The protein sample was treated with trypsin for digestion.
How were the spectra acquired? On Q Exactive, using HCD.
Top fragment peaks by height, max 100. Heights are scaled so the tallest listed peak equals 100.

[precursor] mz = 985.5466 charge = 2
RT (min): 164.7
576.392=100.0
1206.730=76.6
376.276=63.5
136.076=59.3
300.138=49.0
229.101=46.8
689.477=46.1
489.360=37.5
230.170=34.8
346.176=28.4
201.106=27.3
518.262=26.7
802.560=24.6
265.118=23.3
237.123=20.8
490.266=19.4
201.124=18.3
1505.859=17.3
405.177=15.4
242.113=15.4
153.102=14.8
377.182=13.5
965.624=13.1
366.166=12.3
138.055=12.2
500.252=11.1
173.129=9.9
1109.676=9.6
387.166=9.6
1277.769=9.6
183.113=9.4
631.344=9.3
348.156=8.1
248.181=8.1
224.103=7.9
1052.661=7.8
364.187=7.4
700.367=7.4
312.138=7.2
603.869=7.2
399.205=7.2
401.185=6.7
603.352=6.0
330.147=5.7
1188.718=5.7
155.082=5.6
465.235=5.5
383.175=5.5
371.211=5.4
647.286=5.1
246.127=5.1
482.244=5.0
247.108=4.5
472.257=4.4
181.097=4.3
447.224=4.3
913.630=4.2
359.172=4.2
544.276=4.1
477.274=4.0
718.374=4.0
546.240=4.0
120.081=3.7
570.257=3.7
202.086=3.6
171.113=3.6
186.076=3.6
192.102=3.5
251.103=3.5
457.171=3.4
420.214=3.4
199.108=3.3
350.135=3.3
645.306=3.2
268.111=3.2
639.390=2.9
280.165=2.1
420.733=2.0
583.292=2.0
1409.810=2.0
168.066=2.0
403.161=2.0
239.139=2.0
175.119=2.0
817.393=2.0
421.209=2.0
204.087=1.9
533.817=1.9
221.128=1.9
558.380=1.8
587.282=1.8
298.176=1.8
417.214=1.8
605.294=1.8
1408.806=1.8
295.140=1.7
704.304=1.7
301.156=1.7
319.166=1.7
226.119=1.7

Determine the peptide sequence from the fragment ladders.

Precursor m/z = 985.5466, charge = 2+, neutral mass = 1969.079 Da.

The y series is read from the C-terminus and starts from water plus a proton (19.018):
y1 376.276: +357.258 = K(+229.16)
y2 489.360: +113.084 = L/I
y3 576.392: +87.032 = S
y4 689.477: +113.085 = L/I
y5 802.560: +113.083 = L/I
y6 965.624: +163.064 = Y
y7 1052.661: +87.037 = S
y8 1109.676: +57.015 = G
y9 1206.730: +97.054 = P
y10 1277.769: +71.039 = A
y11 1408.806: +131.037 = M
y12 1505.859: +97.053 = P
From the last y ion up to MH+: 464.23 = an open gap

b ions in order from the N-terminus, measured from a proton (1.007):
b2 201.124: +200.117 = a gap (could be L/I + S, or T + V, in either order)
b3 364.187: +163.063 = Y
b4 465.235: +101.048 = T

Putting the steps together: <200.117>YTPMAPGSYLLSLK[TMT6plex]. This is not a full sequence. Leu and Ile weigh the same, so both are written L.

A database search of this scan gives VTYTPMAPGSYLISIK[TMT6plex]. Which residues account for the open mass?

200.117: VT, 200.116 by calculation
Its calculated mass is 1969.080 Da, and the precursor gives 1969.079.

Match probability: 99%
Interpreted peaks: [(376.276, "y1+"), (489.360, "y2+"), (576.392, "y3+"), (689.477, "y4+"), (802.560, "y5+"), (965.624, "y6+"), (1052.661, "y7+"), (1109.676, "y8+"), (1206.730, "y9+"), (603.869, "y9++"), (1277.769, "y10+"), (639.390, "y10++"), (1408.806, "y11+"), (1505.859, "y12+"), (201.124, "b2+"), (364.187, "b3+"), (465.235, "b4+"), (558.380, "y3-H2O+"), (1188.718, "y9-H2O+"), (183.113, "b2-H2O+"), (346.176, "b3-H2O+"), (447.224, "b4-H2O+"), (544.276, "b5-H2O+"), (173.129, "a2+"), (155.082, "int(PG)"), (171.113, "int(TP-CO)"), (181.097, "int(TP-H2O)"), (199.108, "int(TP)"), (201.106, "int(PM-CO)"), (224.103, "int(PGS-H2O)"), (226.119, "int(APG)"), (229.101, "int(PM)"), (237.123, "int(TY-CO)"), (242.113, "int(PGS)"), (247.108, "int(TY-H2O)"), (251.103, "int(SY)"), (265.118, "int(TY)"), (300.138, "int(PMA)"), (312.138, "int(TPM-H2O)"), (330.147, "int(TPM)"), (348.156, "int(TYT-H2O)"), (366.166, "int(TYT)"), (401.185, "int(TPMA)"), (405.177, "int(PGSY)"), (421.209, "int(GSYL)"), (477.274, "int(SYLI)"), (518.262, "int(PGSYL)"), (631.344, "int(PGSYLI)"), (136.076, "imm(Y)"), (230.170, "tag ion"), (1409.810, "y11+ iso1")]